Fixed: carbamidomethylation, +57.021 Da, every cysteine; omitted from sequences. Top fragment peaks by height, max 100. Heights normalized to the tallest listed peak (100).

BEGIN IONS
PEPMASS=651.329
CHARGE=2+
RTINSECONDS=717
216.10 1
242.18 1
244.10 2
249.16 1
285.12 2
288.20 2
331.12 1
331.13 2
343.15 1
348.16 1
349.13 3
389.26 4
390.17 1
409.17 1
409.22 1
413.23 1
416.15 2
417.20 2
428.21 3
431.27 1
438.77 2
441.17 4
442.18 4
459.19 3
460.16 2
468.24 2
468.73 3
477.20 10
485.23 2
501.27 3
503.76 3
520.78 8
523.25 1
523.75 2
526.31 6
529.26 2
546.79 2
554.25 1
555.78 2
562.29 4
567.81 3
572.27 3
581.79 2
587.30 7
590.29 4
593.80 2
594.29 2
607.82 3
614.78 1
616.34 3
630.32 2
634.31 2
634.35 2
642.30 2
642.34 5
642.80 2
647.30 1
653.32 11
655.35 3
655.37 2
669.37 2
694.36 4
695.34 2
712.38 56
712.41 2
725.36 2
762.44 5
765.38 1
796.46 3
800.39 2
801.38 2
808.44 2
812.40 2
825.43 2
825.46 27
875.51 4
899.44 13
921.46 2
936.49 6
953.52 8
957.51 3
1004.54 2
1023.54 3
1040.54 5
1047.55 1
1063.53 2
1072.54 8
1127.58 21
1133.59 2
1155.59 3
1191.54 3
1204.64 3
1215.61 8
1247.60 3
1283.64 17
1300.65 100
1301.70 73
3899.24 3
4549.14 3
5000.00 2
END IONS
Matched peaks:
y3 389.26
y4 526.31
y5 655.35
y6 712.38
y7 825.46
y7^2+ 413.23
y8 953.52
y9 1040.54
y9^2+ 520.78
y10 1127.58
y11^2+ 607.82
b4 349.13
b5 477.20
b6 590.29
b7 647.30
y6-18 694.36
y6-17 695.34
y7-17 808.44
y8-17 936.49
y9-17 1023.54
y10-17^2+ 555.78
b3-18 244.10
b4-18 331.13
b5-18 459.19
b5-17 460.16
b6-18 572.27
a6 562.29
prec-17^2+ 642.80
internal QIGE 428.21
Likeliest peptide: SSSSQIGEHLTR (0.99)
Chemical formula: C52H88N18O21
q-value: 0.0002
Precursor neutral mass: 1300.643 Da

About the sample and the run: The sample analysed here came from Adineta vaga. Sample conditions: material: whole animal soluble protein extract. The protein sample was treated with trypsin for digestion. Instrument for these spectra: timsTOF Pro.